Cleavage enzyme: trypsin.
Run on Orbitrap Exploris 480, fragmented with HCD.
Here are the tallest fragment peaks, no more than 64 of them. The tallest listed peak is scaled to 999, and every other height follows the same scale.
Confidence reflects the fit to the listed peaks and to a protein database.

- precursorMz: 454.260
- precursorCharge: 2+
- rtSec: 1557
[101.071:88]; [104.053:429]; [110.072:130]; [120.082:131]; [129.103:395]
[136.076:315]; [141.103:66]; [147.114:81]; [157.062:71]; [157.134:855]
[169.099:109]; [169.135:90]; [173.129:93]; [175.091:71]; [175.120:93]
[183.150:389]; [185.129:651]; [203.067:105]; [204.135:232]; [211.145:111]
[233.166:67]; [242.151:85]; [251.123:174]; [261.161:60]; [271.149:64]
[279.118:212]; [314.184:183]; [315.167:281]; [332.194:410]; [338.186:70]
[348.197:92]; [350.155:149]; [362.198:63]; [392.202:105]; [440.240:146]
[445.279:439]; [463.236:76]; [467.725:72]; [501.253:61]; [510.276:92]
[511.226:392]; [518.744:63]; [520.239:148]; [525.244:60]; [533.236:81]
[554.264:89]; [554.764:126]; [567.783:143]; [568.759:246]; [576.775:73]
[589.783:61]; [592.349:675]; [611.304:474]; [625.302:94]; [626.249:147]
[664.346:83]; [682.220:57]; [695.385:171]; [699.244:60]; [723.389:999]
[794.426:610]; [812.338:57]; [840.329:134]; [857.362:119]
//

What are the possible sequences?
LAMFIQGK
Probability: 0.99

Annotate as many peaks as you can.
* 147.114 = y1 +K
* 204.135 = y2 +G
* 332.194 = y3 +Q
* 445.279 = y4 +I
* 592.349 = y5 +F
* 723.389 = y6 +M
* 362.198 = y6²⁺
* 794.426 = y7 +A
* 185.129 = b2 +LA
* 463.236 = b4 +MF
* 129.103 = y1-H2O
* 314.184 = y3-H2O
* 315.167 = y3-NH3
* 157.134 = a2
* 233.166 = internal FI-CO
* 242.151 = internal IQ
* 251.123 = internal MF-CO
* 261.161 = internal FI
* 279.118 = internal MF
* 350.155 = internal AMF
* 392.202 = internal MFI
* 101.071 = imm Q
* 104.053 = imm M
* 120.082 = imm F

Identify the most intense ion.
The peak at m/z 723.389 is the ion y6, which here means the last 6 residues (MFIQGK), charge 1+.

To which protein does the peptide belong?
Glycine--tRNA ligase alpha subunit (glyQ, A0A1M6A5V3, Desulfofundulus thermosubterraneus), residues 164 to 171.